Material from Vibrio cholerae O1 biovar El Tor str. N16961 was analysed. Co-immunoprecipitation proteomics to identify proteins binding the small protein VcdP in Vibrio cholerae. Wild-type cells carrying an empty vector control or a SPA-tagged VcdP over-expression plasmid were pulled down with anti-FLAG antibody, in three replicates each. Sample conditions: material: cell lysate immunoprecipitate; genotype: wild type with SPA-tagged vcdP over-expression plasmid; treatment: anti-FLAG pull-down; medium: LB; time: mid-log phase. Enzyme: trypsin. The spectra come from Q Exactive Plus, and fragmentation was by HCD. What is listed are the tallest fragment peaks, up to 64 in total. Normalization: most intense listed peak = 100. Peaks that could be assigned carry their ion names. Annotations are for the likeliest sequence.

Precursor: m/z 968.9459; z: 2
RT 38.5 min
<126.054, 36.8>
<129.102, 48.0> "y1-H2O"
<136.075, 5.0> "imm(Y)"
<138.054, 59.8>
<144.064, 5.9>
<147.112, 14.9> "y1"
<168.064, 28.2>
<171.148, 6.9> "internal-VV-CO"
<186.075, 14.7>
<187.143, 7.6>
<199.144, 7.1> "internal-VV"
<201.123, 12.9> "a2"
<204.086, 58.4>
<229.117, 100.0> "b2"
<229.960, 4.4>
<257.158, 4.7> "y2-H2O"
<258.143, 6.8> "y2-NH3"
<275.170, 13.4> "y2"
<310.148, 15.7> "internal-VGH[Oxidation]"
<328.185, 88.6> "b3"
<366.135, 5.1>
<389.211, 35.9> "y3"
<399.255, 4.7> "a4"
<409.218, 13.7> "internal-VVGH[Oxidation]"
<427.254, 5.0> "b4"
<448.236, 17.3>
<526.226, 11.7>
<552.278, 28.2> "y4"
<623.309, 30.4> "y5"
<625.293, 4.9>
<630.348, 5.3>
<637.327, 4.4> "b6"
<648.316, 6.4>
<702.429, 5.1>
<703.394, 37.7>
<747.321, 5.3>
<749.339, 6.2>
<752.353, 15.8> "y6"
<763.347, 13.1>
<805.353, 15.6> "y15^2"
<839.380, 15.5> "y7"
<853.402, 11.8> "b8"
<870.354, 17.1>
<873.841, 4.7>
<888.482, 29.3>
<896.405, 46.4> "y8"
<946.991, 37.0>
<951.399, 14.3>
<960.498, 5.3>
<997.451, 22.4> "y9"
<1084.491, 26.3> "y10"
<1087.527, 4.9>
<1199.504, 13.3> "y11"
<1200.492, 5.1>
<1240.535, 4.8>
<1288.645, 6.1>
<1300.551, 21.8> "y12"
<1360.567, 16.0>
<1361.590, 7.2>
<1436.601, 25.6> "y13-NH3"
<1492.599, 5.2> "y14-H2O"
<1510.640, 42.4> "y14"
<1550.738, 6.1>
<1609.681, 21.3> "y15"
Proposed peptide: VEVVGH[Oxidation]TDSTGSEAYNQK
Chance of being right: 0.75